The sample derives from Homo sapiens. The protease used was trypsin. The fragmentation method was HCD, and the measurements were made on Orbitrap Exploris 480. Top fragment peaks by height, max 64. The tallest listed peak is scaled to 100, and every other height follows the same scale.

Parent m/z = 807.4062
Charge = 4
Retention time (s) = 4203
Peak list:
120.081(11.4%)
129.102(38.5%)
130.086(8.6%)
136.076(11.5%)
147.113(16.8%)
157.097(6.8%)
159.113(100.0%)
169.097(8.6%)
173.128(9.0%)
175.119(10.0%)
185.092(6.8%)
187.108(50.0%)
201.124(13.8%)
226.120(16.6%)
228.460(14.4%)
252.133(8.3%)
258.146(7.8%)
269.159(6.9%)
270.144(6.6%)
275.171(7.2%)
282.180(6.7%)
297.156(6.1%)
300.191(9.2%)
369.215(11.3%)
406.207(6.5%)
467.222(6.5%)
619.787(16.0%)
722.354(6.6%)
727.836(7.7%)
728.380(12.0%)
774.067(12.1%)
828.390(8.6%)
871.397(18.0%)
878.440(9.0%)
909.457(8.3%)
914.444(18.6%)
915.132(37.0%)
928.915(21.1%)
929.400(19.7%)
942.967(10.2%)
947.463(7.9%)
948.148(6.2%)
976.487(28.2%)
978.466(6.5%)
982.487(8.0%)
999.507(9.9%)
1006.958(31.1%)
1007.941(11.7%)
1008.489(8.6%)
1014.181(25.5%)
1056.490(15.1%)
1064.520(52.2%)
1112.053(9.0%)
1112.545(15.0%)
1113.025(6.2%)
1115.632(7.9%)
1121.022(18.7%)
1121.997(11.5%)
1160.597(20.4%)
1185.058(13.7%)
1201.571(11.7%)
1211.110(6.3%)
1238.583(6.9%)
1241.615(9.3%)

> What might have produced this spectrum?
  SVISVTSALKEVGVDSSLTDTRETSEEMQK (0.99)

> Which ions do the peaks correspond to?
129.102 y1-H2O
130.086 y1-NH3
147.113 y1
157.097 internal VG
159.113 a2
169.097 b2-H2O
173.128 internal IS-CO
187.108 b2
201.124 internal IS
258.146 y2-NH3
275.171 y2
282.180 b3-H2O
300.191 b3
369.215 b4-H2O
406.207 y3
619.787 y10++
727.836 y12++
871.397 y15++
914.444 y25+++
928.915 y16++
947.463 y26+++
976.487 y27+++
1006.958 y18++
1014.181 y28+++
1056.490 y19++
1115.632 b11
1121.022 y20++
1185.058 y21++
1238.583 y10
1241.615 y22++
Likely also present: AGPATSPPKTPPQLEALQELHPYMEGAQLR (4+, m/z 807.67): y1 175.119, b3 226.120, b4 297.156, y9 1064.520, y10 1201.571